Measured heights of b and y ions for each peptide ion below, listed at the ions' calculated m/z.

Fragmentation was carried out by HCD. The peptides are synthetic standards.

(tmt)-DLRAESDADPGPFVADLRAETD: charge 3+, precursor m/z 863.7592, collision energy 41
- 134.045 (4) = y1
- 235.092 (5) = y2
- 307.695 (11) = b3^2
- 345.197 (33) = b1
- 407.735 (7) = b5^2
- 451.251 (4) = b6^2
- 458.281 (13) = b2
- 508.764 (83) = b7^2
- 544.283 (11) = b8^2
- 591.273 (6) = y5
- 601.796 (100) = b9^2
- 614.382 (2) = b3
- 650.323 (6) = b10^2
- 678.833 (17) = b11^2
- 704.357 (91) = y6
- 727.360 (5) = b12^2
- 814.462 (4) = b5
- 819.384 (7) = y7
- 890.421 (19) = y8
- 989.490 (16) = y9
- 1016.521 (14) = b7
- 1087.558 (5) = b8
- 1136.558 (11) = y10
- 1202.585 (22) = b9
- 1233.611 (8) = y11
- 1290.632 (9) = y12
- 1387.685 (27) = y13

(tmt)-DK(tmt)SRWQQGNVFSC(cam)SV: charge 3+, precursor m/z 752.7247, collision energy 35
- 118.086 (9) = y1
- 205.118 (29) = y2
- 345.197 (8) = b1
- 365.149 (11) = y3
- 452.181 (2) = y4
- 473.298 (3) = b4^2
- 566.337 (3) = b5^2
- 630.367 (4) = b6^2
- 694.396 (9) = b7^2
- 722.907 (7) = b8^2
- 779.928 (100) = b9^2
- 829.462 (63) = b10^2
- 902.997 (39) = b11^2
- 946.513 (19) = b12^2
- 1026.528 (3) = b13^2

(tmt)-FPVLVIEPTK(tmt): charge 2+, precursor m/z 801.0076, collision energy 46
- 376.276 (49) = y1
- 377.239 (100) = b1
- 458.289 (1) = y6^2
- 474.291 (25) = b2
- 477.323 (17) = y2
- 573.360 (39) = b3
- 574.376 (84) = y3
- 686.444 (32) = b4
- 703.419 (10) = y4
- 785.512 (11) = b5
- 816.503 (5) = y5
- 898.596 (2) = b6
- 915.571 (2) = y6
- 1028.655 (1) = y7

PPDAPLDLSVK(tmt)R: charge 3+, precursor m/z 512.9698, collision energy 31
- 175.119 (5) = y1
- 195.113 (2) = b2
- 310.140 (4) = b3
- 381.177 (4) = b4
- 416.284 (50) = y5^2
- 473.798 (3) = y6^2
- 530.340 (3) = y7^2
- 578.866 (39) = y8^2
- 614.385 (54) = y9^2
- 671.898 (43) = y10^2
- 681.895 (2) = b11^2
- 706.341 (13) = b7
- 720.425 (100) = y11^2
- 831.561 (2) = y5
- 1156.725 (2) = y8

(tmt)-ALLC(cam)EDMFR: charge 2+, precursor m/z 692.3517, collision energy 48
- 175.119 (88) = y1
- 301.207 (100) = b1
- 322.187 (15) = y2
- 414.291 (92) = b2
- 453.228 (78) = y3
- 527.375 (51) = b3
- 568.255 (13) = y4
- 687.406 (14) = b4
- 697.297 (3) = y5
- 816.449 (5) = b5
- 857.328 (5) = y6
- 931.476 (27) = b6
- 970.412 (6) = y7
- 1062.516 (2) = b7
- 1083.496 (3) = y8

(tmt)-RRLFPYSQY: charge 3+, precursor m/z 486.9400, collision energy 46
- 182.081 (100) = y1
- 193.639 (5) = b1^2
- 271.690 (34) = b2^2
- 328.232 (18) = b3^2
- 386.271 (19) = b1
- 401.766 (29) = b4^2
- 450.292 (44) = b5^2
- 531.824 (15) = b6^2
- 542.372 (11) = b2
- 575.340 (16) = b7^2
- 655.456 (4) = b3
- 802.525 (4) = b4
- 899.578 (6) = b5

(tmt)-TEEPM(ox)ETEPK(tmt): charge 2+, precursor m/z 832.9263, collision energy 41
- 331.218 (14) = b1
- 376.276 (10) = y1
- 460.260 (36) = b2
- 473.328 (100) = y2
- 589.303 (50) = b3
- 602.371 (12) = y3
- 686.356 (4) = b4
- 703.419 (11) = y4
- 832.461 (8) = y5
- 1076.550 (1) = y7
- 1192.524 (1) = b8

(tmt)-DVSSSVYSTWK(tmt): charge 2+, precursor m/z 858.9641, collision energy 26
- 345.197 (82) = b1
- 376.276 (100) = y1
- 444.266 (73) = b2
- 531.298 (36) = b3
- 562.355 (60) = y2
- 618.330 (35) = b4
- 663.403 (44) = y3
- 705.362 (41) = b5
- 750.435 (73) = y4
- 804.430 (81) = b6
- 913.498 (93) = y5
- 967.493 (62) = b7
- 1012.567 (33) = y6
- 1054.525 (27) = b8
- 1099.599 (35) = y7
- 1155.573 (29) = b9
- 1186.631 (40) = y8
- 1273.663 (79) = y9
- 1341.652 (23) = b10
- 1372.731 (39) = y10

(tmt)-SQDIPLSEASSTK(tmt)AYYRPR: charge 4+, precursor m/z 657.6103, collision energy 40
- 175.119 (5) = y1
- 272.172 (6) = y2
- 317.202 (3) = b1
- 445.261 (10) = b2
- 510.286 (2) = y11^3
- 560.288 (100) = b3
- 582.311 (2) = y13^3
- 591.336 (1) = y4
- 642.375 (2) = y8^2
- 652.356 (4) = y15^3
- 673.372 (42) = b4
- 685.891 (2) = y9^2
- 729.407 (6) = y10^2
- 754.399 (1) = y5
- 764.925 (10) = y11^2
- 770.425 (3) = b5
- 825.437 (3) = y6
- 829.447 (6) = y12^2
- 872.963 (17) = y13^2
- 883.509 (2) = b6
- 929.505 (8) = y14^2
- 970.541 (3) = b7
- 978.031 (9) = y15^2

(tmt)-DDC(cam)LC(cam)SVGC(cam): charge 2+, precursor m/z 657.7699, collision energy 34
- 179.048 (75) = y1
- 236.070 (100) = y2
- 335.138 (6) = y3
- 345.197 (4) = b1
- 422.170 (2) = y4
- 460.224 (17) = b2
- 620.255 (61) = b3
- 733.339 (39) = b4
- 893.369 (32) = b5
- 980.401 (55) = b6
- 1079.470 (17) = b7
- 1136.491 (12) = b8

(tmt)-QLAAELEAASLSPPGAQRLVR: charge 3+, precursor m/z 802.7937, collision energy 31
- 175.119 (67) = y1
- 358.229 (29) = b1
- 471.313 (19) = b2
- 497.301 (62) = y9^2
- 540.817 (24) = y10^2
- 542.350 (14) = b3
- 597.359 (5) = y11^2
- 613.387 (14) = b4
- 640.875 (10) = y12^2
- 676.394 (10) = y13^2
- 711.912 (52) = y14^2
- 742.430 (52) = b5
- 776.434 (19) = y15^2
- 832.976 (38) = y16^2
- 855.514 (29) = b6
- 896.542 (14) = y8
- 897.497 (14) = y17^2
- 933.016 (33) = y18^2
- 968.534 (100) = y19^2
- 984.556 (38) = b7
- 993.595 (52) = y9
- 1010.555 (14) = b18^2
- 1025.076 (67) = y20^2
- 1055.593 (19) = b8
- 1067.097 (19) = b19^2
- 1080.627 (29) = y10
- 1116.631 (81) = b20^2
- 1126.631 (76) = b9
- 1193.711 (5) = y11
- 1213.663 (14) = b10
- 1280.743 (10) = y12
- 1413.779 (19) = b12